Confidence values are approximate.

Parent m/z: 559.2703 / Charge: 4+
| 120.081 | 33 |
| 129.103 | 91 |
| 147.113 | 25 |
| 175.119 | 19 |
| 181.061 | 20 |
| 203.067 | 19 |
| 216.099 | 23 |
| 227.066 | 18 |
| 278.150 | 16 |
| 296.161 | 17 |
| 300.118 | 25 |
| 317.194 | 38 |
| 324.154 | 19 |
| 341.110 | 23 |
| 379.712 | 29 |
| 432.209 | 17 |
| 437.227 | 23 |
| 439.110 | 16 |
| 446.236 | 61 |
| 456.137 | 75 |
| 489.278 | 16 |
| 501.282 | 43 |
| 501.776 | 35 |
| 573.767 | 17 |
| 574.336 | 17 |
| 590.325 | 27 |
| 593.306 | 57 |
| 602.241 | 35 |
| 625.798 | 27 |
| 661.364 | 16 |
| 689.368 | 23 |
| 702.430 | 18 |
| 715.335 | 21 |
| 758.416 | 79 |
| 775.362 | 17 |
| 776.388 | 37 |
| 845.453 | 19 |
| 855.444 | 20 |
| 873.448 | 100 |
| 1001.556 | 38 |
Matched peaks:
129.103 y1-H2O
147.113 y1
300.118 int PSD
432.209 int KTSD
437.227 y7^2+
573.767 b10^2+
574.336 y4
602.241 b5
689.368 y5
715.335 b6
776.388 y6
855.444 y7-H2O
873.448 y7
Proposed peptide: KEDNDLKTSDSQPSDWIQK
Estimated probability: 90%
PTMs: none
Molecular formula: C94H148N26O37
Organism: Homo sapiens
Order taken from the database: K1-D5, K7-D10, S11-Q12, W16-Q18

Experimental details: Taxon: Homo sapiens. The digest was prepared with trypsin. The data were collected using HCD fragmentation.